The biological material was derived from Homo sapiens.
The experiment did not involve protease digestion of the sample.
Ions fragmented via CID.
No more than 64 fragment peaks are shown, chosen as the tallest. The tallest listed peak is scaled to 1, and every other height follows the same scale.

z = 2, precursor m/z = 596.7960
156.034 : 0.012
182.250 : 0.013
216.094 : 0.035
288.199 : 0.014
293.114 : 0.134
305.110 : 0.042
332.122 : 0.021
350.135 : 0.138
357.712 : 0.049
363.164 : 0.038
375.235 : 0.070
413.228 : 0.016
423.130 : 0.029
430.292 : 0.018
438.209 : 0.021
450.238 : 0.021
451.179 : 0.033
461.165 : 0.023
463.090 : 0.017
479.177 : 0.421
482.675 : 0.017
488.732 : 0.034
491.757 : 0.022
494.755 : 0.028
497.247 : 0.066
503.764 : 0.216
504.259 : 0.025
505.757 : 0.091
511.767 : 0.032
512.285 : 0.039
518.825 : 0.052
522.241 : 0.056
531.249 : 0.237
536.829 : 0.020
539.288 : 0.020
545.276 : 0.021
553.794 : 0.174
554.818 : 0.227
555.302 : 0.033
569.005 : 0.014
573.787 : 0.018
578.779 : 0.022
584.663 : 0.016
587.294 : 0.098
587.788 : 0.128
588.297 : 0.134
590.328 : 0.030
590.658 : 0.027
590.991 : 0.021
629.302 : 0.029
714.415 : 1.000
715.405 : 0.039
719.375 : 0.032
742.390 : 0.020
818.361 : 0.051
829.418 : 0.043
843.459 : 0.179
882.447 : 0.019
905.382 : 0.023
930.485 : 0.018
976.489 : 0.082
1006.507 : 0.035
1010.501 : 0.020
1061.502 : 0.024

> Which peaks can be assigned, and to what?
y2 +RL	288.199
y3 +S	375.235
y6 +PEI	714.415
y6 2+	357.712
y7 +E	843.459
y8 +Y	1006.507
y8 2+	503.764
y9 2+ +A	539.288
b3 +DAY	350.135
b4 +E	479.177
b7 +PEI	818.361
b8 +S	905.382
b9 +R	1061.502
b9 2+	531.249
y7-H2O 2+	413.228
y8-H2O 2+	494.755
b3-H2O	332.122
b4-H2O	461.165
b9-H2O 2+	522.241
a4	451.179
precursor-H2O 2+	587.788
int. YE	293.114

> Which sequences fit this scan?
DAYEPEISRL (confidence 0.99)
Further peaks fit a co-eluting peptide: SQFSIRYQY/2 at m/z 596.29, with b3 363.164, y4 629.302, y5 742.390, y6 829.418, b7 882.447, y7 976.489, b8 1010.501